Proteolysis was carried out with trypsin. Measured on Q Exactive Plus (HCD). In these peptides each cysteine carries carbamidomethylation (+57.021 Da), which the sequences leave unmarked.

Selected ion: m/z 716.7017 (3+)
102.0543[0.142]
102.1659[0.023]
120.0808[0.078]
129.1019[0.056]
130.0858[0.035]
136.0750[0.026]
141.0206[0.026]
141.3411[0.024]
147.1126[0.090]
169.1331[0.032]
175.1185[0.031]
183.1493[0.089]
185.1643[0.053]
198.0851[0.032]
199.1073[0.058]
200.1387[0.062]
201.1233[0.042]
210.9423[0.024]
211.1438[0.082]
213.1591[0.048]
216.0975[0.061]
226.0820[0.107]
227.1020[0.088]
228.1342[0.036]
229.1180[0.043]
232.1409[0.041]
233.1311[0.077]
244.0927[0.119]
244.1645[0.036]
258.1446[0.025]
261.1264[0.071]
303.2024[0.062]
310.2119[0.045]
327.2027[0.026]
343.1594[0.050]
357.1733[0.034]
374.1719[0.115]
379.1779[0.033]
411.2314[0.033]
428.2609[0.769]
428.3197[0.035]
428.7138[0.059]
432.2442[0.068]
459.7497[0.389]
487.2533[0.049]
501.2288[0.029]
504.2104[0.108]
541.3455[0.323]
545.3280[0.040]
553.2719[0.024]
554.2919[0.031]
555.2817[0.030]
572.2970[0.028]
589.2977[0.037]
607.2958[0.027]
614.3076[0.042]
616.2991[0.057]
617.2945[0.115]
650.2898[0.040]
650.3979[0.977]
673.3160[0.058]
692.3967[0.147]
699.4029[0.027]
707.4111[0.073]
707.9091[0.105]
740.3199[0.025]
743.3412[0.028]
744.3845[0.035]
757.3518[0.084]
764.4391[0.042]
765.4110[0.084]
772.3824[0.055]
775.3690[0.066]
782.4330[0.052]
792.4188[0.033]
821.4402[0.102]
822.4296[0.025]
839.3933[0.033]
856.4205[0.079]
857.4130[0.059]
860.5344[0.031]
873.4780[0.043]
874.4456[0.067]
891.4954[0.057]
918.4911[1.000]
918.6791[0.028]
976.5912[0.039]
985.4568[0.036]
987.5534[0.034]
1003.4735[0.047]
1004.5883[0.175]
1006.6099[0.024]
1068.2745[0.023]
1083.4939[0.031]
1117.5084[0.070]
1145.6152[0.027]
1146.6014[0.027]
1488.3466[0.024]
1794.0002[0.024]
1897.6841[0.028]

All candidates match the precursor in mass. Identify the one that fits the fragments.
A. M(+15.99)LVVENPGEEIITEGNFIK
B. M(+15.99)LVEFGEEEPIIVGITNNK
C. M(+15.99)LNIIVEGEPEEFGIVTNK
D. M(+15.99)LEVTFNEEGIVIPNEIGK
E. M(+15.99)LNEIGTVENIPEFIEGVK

The answer is E, M(+15.99)LNEIGTVENIPEFIEGVK. Tally of matched b and y ions: 4 for A, 2 for B, 2 for C, 2 for D and 15 for E.

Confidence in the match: 0.99
Peak assignments: imm(E) at 102.0543, imm(F) at 120.0808, y1-H2O at 129.1019, y1-NH3 at 130.0858, y1 at 147.1126, a2 at 233.1311, internal GTV at 258.1446, b2 at 261.1264, y3 at 303.2024, internal VEN at 343.1594, internal LNE at 357.1733, internal PEF at 374.1719, y4 at 432.2442, y8++ at 459.7497, internal IPEF at 487.2533, b4 at 504.2104, y5 at 545.3280, a5 at 589.2977, internal PEFIE at 616.2991, b5 at 617.2945, internal PEFIEG at 673.3160, y6 at 692.3967, b7-H2O at 757.3518, b7 at 775.3690, y7 at 821.4402, b8-H2O at 856.4205, b8-NH3 at 857.4130, y8 at 918.4911, b9-H2O at 985.4568, b9 at 1003.4735, b10 at 1117.5084, y10 at 1145.6152